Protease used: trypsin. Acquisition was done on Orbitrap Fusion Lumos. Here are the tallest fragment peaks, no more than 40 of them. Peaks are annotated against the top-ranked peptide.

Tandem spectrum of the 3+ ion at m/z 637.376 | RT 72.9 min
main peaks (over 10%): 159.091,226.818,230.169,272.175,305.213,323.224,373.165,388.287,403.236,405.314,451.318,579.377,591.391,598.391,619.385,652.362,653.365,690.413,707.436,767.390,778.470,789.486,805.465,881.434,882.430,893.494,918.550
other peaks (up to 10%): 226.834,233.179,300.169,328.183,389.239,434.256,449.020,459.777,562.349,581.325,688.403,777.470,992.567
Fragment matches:
451.318,y1
579.377,y2
707.436,y4
778.470,y5
893.494,y6
992.567,y7
619.385,b2
805.465,b3
403.236,b3^2+
918.550,b4
459.777,b4^2+
562.349,y2-NH3
690.413,y4-NH3
405.314,a1
591.391,a2
777.470,a3
272.175,int(WI-CO)
300.169,int(WI)
328.183,int(IVD)
373.165,int(WW)
159.091,imm. W
305.213,whole tag
Likeliest peptide: K[TMTpro]WWIVDAAGQK[TMTpro] 90%; or [TMTpro]-KWWIVDAAGQK[TMTpro] 10%
Same sequence; the site is what is uncertain.
PTMs: a TMTpro tag on K1 and a TMTpro tag on K11
Monoisotopic mass: 1909.1071 Da
Matched intensity: 66%
Bonds covered: 8 of 10
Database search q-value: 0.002
Taxon: Bdellovibrio bacteriovorus
Precursor neutral mass: 1909.106 Da
Order not shown by the fragments: K1-W2, A8-G9